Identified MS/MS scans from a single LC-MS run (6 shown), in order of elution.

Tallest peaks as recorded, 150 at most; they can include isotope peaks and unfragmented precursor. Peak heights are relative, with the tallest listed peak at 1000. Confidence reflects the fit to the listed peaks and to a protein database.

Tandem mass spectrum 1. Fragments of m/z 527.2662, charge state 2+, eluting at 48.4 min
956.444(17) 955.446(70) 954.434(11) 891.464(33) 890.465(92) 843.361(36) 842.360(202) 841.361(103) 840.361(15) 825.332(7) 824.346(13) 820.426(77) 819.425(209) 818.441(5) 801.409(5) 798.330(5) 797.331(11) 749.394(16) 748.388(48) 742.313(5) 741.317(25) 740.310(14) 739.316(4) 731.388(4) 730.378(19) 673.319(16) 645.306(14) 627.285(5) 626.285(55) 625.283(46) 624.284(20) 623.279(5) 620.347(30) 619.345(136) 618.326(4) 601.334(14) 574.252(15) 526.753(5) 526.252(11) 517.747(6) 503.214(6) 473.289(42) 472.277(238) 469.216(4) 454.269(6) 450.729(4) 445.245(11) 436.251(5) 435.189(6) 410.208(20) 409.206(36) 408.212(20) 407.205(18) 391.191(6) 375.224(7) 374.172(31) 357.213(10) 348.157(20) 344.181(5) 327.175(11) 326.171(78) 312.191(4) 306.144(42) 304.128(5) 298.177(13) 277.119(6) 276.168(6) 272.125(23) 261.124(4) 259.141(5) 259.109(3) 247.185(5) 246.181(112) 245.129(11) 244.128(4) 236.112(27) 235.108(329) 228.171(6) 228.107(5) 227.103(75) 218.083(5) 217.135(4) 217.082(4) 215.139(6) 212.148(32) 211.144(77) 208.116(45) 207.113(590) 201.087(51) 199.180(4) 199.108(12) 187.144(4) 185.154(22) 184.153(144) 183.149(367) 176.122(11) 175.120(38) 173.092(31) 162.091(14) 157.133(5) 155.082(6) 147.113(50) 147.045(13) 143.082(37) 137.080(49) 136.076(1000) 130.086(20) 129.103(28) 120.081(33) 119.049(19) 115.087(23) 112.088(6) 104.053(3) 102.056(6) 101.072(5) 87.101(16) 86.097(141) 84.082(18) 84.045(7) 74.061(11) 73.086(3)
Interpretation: YAAEFPEVK
Posterior probability: 99%
Alternative assignments: none
Elemental formula: C50H72N10O15 | Precursor mass error: -0.0 ppm | Backbone bonds with an ion: 8 of 8
Interpreted peaks:
mz,ion
136.076,immonium Y
207.113,a2
235.108,b2
472.277,y4
819.425,y7
619.345,y5
246.181,y2
890.465,y8
326.171,int(PEV)
820.426,y7 M+1
227.103,int(PE)
201.087,int(AE)
147.113,y1
137.080,immonium Y M+1
748.388,y6
208.116,a2 M+1
306.144,b3
143.082,int(AA)
891.464,y8 M+1
120.081,immonium F
374.172,int(EFP)
173.092,int(AE-28)
620.347,y5 M+1
129.103,y1-18
236.112,b2 M+1
115.087,int(AA-28)
272.125,int(AAE)
130.086,y1-17
348.157,int(AEF)
730.378,y6-18
84.082,immonium K-17
749.394,y6 M+1
601.334,y5-18
199.108,int(PE-28)
245.129,int(FP)
327.175,int(PEV) M+1
357.213,y3-18
84.045,immonium E-18
375.224,y3
102.056,immonium E
503.214,int(EFPE)
454.269,y4-18
228.171,y2-18
277.119,int(EF)
435.189,b4
801.409,y7-18
247.185,y2 M+1
228.107,int(PE) M+1
217.135,int(FP-28)
259.109,int(EF-18)

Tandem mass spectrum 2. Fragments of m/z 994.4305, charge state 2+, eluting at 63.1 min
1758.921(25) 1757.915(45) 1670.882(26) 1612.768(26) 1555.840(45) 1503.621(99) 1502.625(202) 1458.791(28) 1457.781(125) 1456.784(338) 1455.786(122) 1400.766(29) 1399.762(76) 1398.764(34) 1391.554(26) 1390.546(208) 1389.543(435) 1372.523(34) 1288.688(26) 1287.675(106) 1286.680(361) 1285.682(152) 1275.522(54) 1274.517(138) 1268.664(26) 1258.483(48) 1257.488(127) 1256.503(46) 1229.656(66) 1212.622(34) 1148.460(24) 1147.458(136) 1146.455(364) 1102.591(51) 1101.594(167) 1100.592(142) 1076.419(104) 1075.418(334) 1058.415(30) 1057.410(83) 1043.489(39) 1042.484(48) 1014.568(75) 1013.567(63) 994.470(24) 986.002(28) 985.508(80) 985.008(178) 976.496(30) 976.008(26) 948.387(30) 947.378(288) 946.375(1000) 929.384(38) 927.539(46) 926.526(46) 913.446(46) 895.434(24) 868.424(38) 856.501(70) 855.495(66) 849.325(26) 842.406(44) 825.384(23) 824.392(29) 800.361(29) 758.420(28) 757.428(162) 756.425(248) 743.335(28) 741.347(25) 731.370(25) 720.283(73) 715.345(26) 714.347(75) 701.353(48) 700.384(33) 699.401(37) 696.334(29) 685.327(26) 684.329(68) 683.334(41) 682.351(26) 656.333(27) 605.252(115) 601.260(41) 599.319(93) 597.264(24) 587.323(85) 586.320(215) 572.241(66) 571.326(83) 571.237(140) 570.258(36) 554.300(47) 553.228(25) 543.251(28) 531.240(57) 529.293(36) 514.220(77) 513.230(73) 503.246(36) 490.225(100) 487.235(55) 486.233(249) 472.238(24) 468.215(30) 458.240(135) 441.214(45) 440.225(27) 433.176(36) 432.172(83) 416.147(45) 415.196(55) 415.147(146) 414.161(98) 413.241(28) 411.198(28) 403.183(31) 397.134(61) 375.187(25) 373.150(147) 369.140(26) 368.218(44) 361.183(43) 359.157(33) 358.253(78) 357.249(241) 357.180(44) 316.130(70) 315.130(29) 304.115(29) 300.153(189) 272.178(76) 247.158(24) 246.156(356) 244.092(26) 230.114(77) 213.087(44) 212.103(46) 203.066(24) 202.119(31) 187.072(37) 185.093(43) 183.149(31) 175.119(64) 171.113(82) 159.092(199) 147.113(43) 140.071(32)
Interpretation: LGEWLDQAEPEDDEDAR
Posterior probability: 99%
Alternative assignments: none
Elemental formula: C83H122N22O35 | Precursor mass error: +1.1 ppm | Backbone bonds with an ion: 15 of 16
Interpreted peaks:
mz,ion
946.375,y8
1389.543,y12
1146.455,y10
246.156,y2
1075.418,y9
947.378,y8 M+1
486.233,b4
1390.546,y12 M+1
1502.625,y13
159.092,immonium W
300.153,b3
373.150,int(GEW)
1274.517,y11
1147.458,y10 M+1
458.240,a4
1257.488,y11-17
605.252,y5
1076.419,y9 M+1
490.225,y4
1503.621,y13 M+1
599.319,b5
1057.410,y9-18
571.326,a5
171.113,b2
714.347,b6
720.283,y6
316.130,int(EW)
175.119,y1
487.235,b4 M+1
415.196,int(WLD)
1275.522,y11 M+1
1258.483,y11-17 M+1
1042.484,b9
1256.503,y11-18
913.446,b8
357.180,int(LDQ)
842.406,b7
361.183,y3
1043.489,b9 M+1
187.072,int(GE)
1372.523,y12-17
1058.415,y9-18 M+1
948.387,y8 M+2
315.130,int(DQA)
696.334,b6-18
824.392,b7-18
1391.554,y12 M+2
244.092,int(DQ)
715.345,b6 M+1
849.325,y7
247.158,y2 M+1
1148.460,y10 M+2
895.434,b8-18
825.384,b7-17
Likely interfering peptide: QTSDVGLGQSSAVGIGGDPIK/2 at m/z 993.51, with y1 147.113, b2 230.114, y3 357.249, b4 432.172, b5 531.240, y6 586.320, y7 699.401, y8 756.425, y9 855.495, y10 926.526, y11 1013.567, y12 1100.592, y14 1285.682, y15 1398.764, y16 1455.786

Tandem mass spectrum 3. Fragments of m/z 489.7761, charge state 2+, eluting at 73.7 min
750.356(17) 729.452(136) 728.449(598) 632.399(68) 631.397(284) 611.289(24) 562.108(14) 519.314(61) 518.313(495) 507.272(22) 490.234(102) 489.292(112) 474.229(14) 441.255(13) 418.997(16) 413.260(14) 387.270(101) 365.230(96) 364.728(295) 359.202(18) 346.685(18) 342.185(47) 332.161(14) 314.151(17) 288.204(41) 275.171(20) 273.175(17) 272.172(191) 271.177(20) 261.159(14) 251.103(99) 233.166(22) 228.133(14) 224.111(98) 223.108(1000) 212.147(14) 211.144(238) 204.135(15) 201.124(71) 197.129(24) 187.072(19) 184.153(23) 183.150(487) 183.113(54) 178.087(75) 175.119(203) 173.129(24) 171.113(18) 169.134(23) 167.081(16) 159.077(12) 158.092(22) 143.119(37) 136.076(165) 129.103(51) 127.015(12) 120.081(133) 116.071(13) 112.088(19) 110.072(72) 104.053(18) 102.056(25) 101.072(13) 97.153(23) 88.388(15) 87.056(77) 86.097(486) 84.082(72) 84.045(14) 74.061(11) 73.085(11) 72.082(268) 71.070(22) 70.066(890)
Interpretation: SYPLMVLR
Posterior probability: 99%
Alternative assignments: none
Elemental formula: C45H75N11O11S | Precursor mass error: +0.8 ppm | Backbone bonds with an ion: 6 of 7
Interpreted peaks:
mz,ion
223.108,a2
70.066,immonium P
728.449,y6
518.313,y4
183.150,int(PL-28)
86.097,immonium L/I
364.728,y6^2+
631.397,y5
72.082,immonium V
211.144,int(PL)
175.119,y1
136.076,immonium Y
729.452,y6 M+1
387.270,y3
251.103,b2
224.111,a2 M+1
365.230,y6^2+ M+1
632.399,y5 M+1
519.314,y4 M+1
342.185,int(PLM)
288.204,y2
184.153,int(PL-28) M+1
71.070,immonium P M+1
158.092,y1-17
271.177,y2-17
112.088,immonium R-17
104.053,immonium M
212.147,int(PL) M+1
441.255,int(PLMV)
73.085,immonium V M+1

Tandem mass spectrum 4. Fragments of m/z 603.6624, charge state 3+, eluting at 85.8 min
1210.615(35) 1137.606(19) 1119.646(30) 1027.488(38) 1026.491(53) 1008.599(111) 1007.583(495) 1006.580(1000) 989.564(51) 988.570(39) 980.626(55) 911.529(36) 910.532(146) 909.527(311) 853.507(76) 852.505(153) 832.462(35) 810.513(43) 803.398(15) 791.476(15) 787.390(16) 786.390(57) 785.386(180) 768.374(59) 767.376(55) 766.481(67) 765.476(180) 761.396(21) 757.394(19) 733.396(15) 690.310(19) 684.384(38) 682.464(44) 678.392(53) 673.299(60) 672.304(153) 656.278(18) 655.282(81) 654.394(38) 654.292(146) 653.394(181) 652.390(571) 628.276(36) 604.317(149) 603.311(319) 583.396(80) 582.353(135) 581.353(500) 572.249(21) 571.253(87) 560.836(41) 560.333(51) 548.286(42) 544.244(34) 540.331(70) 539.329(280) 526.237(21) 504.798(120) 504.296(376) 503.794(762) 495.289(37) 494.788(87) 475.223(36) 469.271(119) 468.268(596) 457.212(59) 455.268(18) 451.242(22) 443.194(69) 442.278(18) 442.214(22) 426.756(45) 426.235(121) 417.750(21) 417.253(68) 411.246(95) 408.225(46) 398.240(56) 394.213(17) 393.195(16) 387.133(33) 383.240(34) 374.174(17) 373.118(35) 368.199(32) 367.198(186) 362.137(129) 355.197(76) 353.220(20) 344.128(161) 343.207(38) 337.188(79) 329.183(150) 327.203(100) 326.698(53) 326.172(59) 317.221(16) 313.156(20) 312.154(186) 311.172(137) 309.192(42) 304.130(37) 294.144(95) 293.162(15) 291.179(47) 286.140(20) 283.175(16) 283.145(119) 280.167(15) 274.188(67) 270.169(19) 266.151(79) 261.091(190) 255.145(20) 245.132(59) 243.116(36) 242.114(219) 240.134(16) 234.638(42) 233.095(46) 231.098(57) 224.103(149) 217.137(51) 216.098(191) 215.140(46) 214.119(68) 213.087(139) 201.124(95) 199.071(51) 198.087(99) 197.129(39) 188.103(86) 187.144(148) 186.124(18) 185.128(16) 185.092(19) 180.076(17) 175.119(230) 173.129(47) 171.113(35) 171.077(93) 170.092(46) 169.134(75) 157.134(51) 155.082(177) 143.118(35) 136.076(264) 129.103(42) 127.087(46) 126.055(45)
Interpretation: QSLMETLPGSLAIGHVR
Posterior probability: 99%
Alternative assignments: none
Elemental formula: C78H133N23O24S | Precursor mass error: +2.2 ppm | Backbone bonds with an ion: 13 of 16
Interpreted peaks:
mz,ion
1006.580,y10
503.794,y10^2+
468.268,y4
652.390,y6
581.353,y5
1007.583,y10 M+1
504.296,y10^2+ M+1
909.527,y9
175.119,y1
242.114,int(PGS)
216.098,b2
261.091,int(ME)
312.154,b3-17
653.394,y6 M+1
765.476,y7
785.386,b7-18
155.082,int(PG)
344.128,int(MET-18)
672.304,b6-18
852.505,y8
329.183,b3
224.103,int(PGS-18)
187.144,int(TL-28)
910.532,y9 M+1
213.087,int(ET-18)
311.172,b3-18
582.353,y5 M+1
362.137,int(MET)
426.235,int(PGSLA)
504.798,y10^2+ M+2
469.271,y4 M+1
198.087,b2-18
411.246,y3
201.124,int(SL)
571.253,b5-18
494.788,y10-18^2+
188.103,a2
355.197,int(LPGS)
853.507,y8 M+1
443.194,b4-17
766.481,y7 M+1
274.188,y2
245.132,int(LM)
786.390,b7-18 M+1
231.098,int(ET)
1026.491,b10-18
326.698,y6^2+
157.134,int(LA-28)
199.071,b2-17
560.333,y11^2+
217.137,int(LM-28)
173.129,int(SL-28)
291.179,y5^2+
215.140,int(TL)
127.087,int(PG-28)
233.095,int(ME-28)
426.756,y8^2+
234.638,y4^2+
560.836,y11^2+ M+1
988.570,y10-18
197.129,int(TL-18)
654.394,y6 M+2
1027.488,b10-18 M+1
495.289,y10-18^2+ M+1
475.223,int(LMET)
911.529,y9 M+2
243.116,int(PGS) M+1
143.118,int(IG-28)
1210.615,b12-18
171.113,int(IG)
383.240,y7^2+
442.214,b4-18
451.242,y4-17
313.156,b3-17 M+1
690.310,b6
455.268,y9^2+
374.174,int(LME)
787.390,b7-18 M+2
185.128,int(LA)
803.398,b7
Likely interfering peptide: YFDTRPLVVGKPDC[Carbamidomethyl]LLPVAPR/4 at m/z 604.08, with y3 343.207, y4 442.278, y5 539.329, y10 1137.606

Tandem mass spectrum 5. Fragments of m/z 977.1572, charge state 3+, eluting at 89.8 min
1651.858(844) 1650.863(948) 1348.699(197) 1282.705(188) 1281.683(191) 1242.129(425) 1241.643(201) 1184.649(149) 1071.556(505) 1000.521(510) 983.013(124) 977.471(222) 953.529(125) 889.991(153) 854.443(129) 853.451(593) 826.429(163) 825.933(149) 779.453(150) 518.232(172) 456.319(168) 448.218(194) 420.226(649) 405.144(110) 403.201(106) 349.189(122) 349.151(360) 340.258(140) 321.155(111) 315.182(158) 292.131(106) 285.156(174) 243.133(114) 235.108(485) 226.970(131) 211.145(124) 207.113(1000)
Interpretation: AYGGVSGEMLWKPANSPLAFGAEVNHVK
Posterior probability: 90%
Alternative assignments: none
Elemental formula: C133H201N35O38S | Precursor mass error: -3.2 ppm | Backbone bonds with an ion: 12 of 27
Interpreted peaks:
mz,ion
207.113,a2
1650.863,y16
1651.858,y16 M+1
420.226,a5
853.451,y8
1000.521,y9
1071.556,y10
235.108,b2
349.151,b4
1241.643,y23^2+
448.218,b5
1281.683,y12
826.429,y16^2+ M+1
315.182,int(WK)
889.991,y17^2+
825.933,y16^2+
1184.649,y11
983.013,y18^2+
211.145,int(PL)
321.155,a4
405.144,int(SGEM)
292.131,b3

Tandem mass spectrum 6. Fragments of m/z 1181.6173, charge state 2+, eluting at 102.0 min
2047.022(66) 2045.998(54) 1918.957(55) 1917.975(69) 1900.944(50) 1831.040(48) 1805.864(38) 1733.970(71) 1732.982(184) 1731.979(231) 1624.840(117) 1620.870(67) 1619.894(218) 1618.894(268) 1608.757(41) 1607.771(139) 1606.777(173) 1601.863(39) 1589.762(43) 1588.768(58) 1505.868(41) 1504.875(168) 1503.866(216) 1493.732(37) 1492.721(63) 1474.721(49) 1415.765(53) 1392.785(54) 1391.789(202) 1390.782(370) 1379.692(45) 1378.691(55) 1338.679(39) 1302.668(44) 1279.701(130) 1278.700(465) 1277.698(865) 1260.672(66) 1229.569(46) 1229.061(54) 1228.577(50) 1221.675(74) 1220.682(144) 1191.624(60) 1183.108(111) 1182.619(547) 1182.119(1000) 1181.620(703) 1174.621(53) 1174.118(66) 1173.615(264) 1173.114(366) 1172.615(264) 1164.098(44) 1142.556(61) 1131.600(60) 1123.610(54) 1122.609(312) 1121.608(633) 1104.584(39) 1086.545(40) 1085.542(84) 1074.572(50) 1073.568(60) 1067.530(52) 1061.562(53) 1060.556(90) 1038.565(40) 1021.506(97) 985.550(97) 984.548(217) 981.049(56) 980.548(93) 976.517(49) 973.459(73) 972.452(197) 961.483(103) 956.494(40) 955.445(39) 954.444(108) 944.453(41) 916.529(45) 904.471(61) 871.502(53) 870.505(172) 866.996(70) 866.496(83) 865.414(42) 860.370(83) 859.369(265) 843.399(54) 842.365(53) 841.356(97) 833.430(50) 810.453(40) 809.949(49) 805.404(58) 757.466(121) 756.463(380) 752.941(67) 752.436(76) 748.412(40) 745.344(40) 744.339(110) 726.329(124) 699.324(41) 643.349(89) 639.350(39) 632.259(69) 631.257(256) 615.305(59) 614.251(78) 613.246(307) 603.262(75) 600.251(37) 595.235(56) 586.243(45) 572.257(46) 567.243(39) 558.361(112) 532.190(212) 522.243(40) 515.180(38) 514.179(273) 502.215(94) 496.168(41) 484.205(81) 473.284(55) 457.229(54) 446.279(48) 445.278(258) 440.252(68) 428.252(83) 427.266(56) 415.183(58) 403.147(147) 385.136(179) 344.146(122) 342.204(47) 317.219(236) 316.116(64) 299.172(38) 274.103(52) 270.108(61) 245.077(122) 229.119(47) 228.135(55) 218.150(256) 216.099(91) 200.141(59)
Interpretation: ESADEVLDLLGVHNNPTLQVAK
Posterior probability: 99%
Alternative assignments: none
Elemental formula: C102H168N28O36 | Precursor mass error: +1.0 ppm | Backbone bonds with an ion: 16 of 21
Interpreted peaks:
mz,ion
1182.119,parent^2+ M+1
1277.698,y12
1181.620,parent^2+
1121.608,y10
1182.619,parent^2+ M+2
1278.700,y12 M+1
756.463,y7
1390.782,y13
1173.114,parent-18^2+ M+1
1122.609,y10 M+1
613.246,b6-18
514.179,b5-18
1618.894,y15
859.369,b8
1173.615,parent-18^2+ M+2
1172.615,parent-18^2+
445.278,y4
631.257,b6
218.150,y2
317.219,y3
1731.979,y16
1619.894,y15 M+1
984.548,y9
1503.866,y14
532.190,b5
1391.789,y13 M+1
972.452,b9
1732.982,y16 M+1
385.136,b4-18
1606.777,b15
870.505,y8
1504.875,y14 M+1
403.147,b4
1220.682,y11
1607.771,b15 M+1
1279.701,y12 M+2
726.329,b7-18
245.077,int(DE)
344.146,int(DEV)
757.466,y7 M+1
558.361,y5
744.339,b7
954.444,b9-18
985.550,y9 M+1
841.356,b8-18
980.548,y18^2+
1085.542,b10
866.496,y16^2+
428.252,y4-17
860.370,b8 M+1
614.251,b6-18 M+1
752.436,y14^2+
603.262,a6
1221.675,y11 M+1
973.459,b9 M+1
866.996,y16^2+ M+1
632.259,b6 M+1
440.252,int(PTLQ)
752.941,y14^2+ M+1
1174.118,parent-18^2+ M+3
1260.672,y12-17
316.116,int(ADE)
1492.721,b14
270.108,b3-18
1142.556,b11
200.141,y2-18
415.183,int(ADEV)
1588.768,b15-18
981.049,y18^2+ M+1
427.266,y4-18
228.135,int(QV)
1378.691,b13
1392.785,y13 M+2
457.229,int(DEVL)
1123.610,y10 M+2
871.502,y8 M+1
842.365,b8-18 M+1
1067.530,b10-18
274.103,int(SAD)
1900.944,b18-17
809.949,y15^2+
1474.721,b14-18
446.279,y4 M+1
1831.040,y17
229.119,int(EV)
342.204,int(EVL)
1379.692,b13 M+1
1589.762,b15-18 M+1
1505.868,y14 M+2
944.453,a9
745.344,b7 M+1
810.453,y15^2+ M+1
1086.545,b10 M+1
1104.584,y10-17
955.445,b9-18 M+1
1601.863,y15-17
639.350,y12^2+
299.172,int(QVA)
515.180,b5-18 M+1
1493.732,b14 M+1

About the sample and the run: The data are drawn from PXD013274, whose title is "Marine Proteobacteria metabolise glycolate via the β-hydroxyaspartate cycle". The sample was sourced from Paracoccus denitrificans PD1222. Recorded for this sample: strain: PD1222; material: cells; time: mid-exponential phase; extract: SDS lysate, tryptic peptides (SP3). Digestion was done with trypsin. Measured on Q Exactive.